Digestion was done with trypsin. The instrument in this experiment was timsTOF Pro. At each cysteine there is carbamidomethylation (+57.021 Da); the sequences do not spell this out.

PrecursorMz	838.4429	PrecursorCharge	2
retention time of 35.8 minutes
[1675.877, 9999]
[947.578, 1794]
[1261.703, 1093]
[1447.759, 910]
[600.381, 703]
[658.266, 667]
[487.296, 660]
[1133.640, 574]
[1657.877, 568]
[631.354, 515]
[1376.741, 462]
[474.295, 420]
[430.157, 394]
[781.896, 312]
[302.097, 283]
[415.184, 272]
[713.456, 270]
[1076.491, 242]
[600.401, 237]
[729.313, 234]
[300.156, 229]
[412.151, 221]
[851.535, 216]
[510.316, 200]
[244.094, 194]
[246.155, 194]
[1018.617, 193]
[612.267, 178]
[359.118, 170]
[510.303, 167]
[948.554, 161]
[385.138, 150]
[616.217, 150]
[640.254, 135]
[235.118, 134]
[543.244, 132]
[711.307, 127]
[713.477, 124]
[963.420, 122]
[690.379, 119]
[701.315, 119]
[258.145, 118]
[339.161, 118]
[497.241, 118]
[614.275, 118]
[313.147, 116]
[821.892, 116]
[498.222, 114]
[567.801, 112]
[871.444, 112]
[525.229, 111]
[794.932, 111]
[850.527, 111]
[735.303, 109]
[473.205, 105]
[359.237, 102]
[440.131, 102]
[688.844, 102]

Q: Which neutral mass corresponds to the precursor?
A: It comes to 1674.871 Da, via (m/z − 1.00728) × 2.

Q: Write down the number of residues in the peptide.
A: Length: 16 residues.

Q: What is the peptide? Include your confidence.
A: LDADGADAPHLIQLAR - 99%

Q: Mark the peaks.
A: {"235.118": "int. PH", "244.094": "int. ADG", "246.155": "y2", "300.156": "b3", "302.097": "int. DAD", "359.118": "int. DADG", "359.237": "y3", "415.184": "b4", "473.205": "b10-18^2+", "474.295": "y8^2+", "487.296": "y4", "525.229": "b6-18", "543.244": "b6", "600.381": "y5", "631.354": "y12^2+", "640.254": "b7-18", "658.266": "b7", "701.315": "a8", "711.307": "b8-18", "713.477": "y6", "729.313": "b8", "781.896": "y15^2+", "850.527": "y7", "947.578": "y8", "963.420": "b10", "1018.617": "y9", "1076.491": "b11", "1133.640": "y10", "1261.703": "y12", "1376.741": "y13", "1447.759": "y14", "1675.877": "prec"}

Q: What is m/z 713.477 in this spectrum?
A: Ion: y6. m/z: 713.477. Corresponds to the last 6 residues (LIQLAR), charge 1+.

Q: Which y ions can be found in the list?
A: y2, y3, y4, y5, y6, y7, y8, y9, y10, y12, y13, y14 and y15.